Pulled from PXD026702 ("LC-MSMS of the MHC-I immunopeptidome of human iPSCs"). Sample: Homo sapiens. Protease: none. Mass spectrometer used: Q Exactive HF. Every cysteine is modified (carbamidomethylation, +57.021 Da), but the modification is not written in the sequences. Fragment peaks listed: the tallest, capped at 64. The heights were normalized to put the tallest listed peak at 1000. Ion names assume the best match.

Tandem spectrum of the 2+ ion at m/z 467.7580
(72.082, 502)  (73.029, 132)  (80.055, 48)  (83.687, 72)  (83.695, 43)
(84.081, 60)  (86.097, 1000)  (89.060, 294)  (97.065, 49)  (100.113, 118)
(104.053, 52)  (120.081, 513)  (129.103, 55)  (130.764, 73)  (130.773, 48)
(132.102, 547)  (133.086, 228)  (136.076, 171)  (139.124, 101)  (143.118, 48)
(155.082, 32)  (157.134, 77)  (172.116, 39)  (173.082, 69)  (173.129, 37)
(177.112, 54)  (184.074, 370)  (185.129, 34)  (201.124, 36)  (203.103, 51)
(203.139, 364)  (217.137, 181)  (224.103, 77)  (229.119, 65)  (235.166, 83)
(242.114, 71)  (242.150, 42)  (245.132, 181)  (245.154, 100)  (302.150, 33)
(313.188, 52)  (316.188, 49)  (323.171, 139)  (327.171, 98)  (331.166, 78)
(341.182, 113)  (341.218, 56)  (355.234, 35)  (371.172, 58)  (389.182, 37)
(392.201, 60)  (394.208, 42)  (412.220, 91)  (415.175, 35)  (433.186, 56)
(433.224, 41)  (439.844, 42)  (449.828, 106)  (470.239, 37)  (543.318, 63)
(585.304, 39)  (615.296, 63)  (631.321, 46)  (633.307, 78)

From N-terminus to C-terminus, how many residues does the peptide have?
9 amino acid residues.

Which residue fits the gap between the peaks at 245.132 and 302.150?
Peak-to-peak difference 57.018; matches glycine (G), residue mass 57.021.

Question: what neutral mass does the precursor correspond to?
Computed: 933.501 Da. Method: (m/z − 1.00728) × 2.

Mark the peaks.
132.102: y1 +I
245.132: b2 +ML
302.150: b3 +G
433.186: b4 +M
633.307: b6 +LS
415.175: b4-18
615.296: b6-18
217.137: a2
389.182: internal GMLS
86.097: imm(L/I)
104.053: imm(M)

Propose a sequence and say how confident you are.
1) MLGMLSGLI	confident, 98%